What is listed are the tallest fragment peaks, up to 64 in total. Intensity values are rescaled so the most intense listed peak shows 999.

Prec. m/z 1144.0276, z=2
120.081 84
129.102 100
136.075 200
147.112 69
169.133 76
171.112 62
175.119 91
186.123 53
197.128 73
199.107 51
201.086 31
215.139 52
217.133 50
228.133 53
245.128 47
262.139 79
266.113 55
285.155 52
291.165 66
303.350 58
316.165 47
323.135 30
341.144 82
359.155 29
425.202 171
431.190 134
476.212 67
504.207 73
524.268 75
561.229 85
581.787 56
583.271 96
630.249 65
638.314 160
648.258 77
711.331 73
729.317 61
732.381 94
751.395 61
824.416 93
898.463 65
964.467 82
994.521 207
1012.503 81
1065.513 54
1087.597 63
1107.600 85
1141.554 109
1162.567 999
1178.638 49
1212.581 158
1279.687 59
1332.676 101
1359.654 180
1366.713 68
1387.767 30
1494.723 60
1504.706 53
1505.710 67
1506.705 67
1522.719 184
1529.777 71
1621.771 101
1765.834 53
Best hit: EATGYGSVYFAENFLNVYDK (secure)
PTMs: none; Molecular formula: C106H147N23O34; Calculated monoisotopic mass: 2286.0481 Da; Error: -3.2 ppm; Intensity explained: 41%; Bond coverage: 16 of 19; Neutral mass: 2286.041 Da
What each peak is:
120.081 84 imm F
129.102 100 y1-H2O
136.075 200 imm Y
147.112 69 y1
169.133 76 unassigned
171.112 62 unassigned
175.119 91 unassigned
186.123 53 unassigned
197.128 73 unassigned
199.107 51 unassigned
201.086 31 b2
215.139 52 unassigned
217.133 50 unassigned
228.133 53 unassigned
245.128 47 unassigned
262.139 79 y2
266.113 55 unassigned
285.155 52 unassigned
291.165 66 unassigned
303.350 58 unassigned
316.165 47 unassigned
323.135 30 unassigned
341.144 82 b4-H2O
359.155 29 b4
425.202 171 y3
431.190 134 unassigned
476.212 67 unassigned
504.207 73 b5-H2O
524.268 75 y4
561.229 85 b6-H2O
581.787 56 unassigned
583.271 96 unassigned
630.249 65 unassigned
638.314 160 y5
648.258 77 b7-H2O
711.331 73 unassigned
729.317 61 unassigned
732.381 94 unassigned
751.395 61 y6
824.416 93 unassigned
898.463 65 y7
964.467 82 unassigned
994.521 207 unassigned
1012.503 81 y8
1065.513 54 unassigned
1087.597 63 unassigned
1107.600 85 unassigned
1141.554 109 y9
1162.567 999 unassigned
1178.638 49 unassigned
1212.581 158 y10
1279.687 59 unassigned
1332.676 101 unassigned
1359.654 180 y11
1366.713 68 unassigned
1387.767 30 unassigned
1494.723 60 unassigned
1504.706 53 y12-H2O
1505.710 67 y12-H2O isotope
1506.705 67 y12-H2O 2nd isotope
1522.719 184 y12
1529.777 71 unassigned
1621.771 101 y13
1765.834 53 y15

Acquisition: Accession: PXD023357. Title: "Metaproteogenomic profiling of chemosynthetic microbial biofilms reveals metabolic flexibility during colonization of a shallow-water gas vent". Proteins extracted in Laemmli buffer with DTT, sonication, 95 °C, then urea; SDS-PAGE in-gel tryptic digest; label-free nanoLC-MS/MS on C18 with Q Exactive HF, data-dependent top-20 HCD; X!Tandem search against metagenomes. Sample details: organism: microbial mat metagenome (Epsilon- and Gammaproteobacteria); material: filamentous microbial biofilm; setting: shallow-water marine gas vent, about 3 m depth; extract: total protein, Laemmli buffer and urea, in-gel trypsin digest; method: label-free nanoLC-MS/MS, C18, Q Exactive HF, data-dependent acquisition. Proteolysis: trypsin.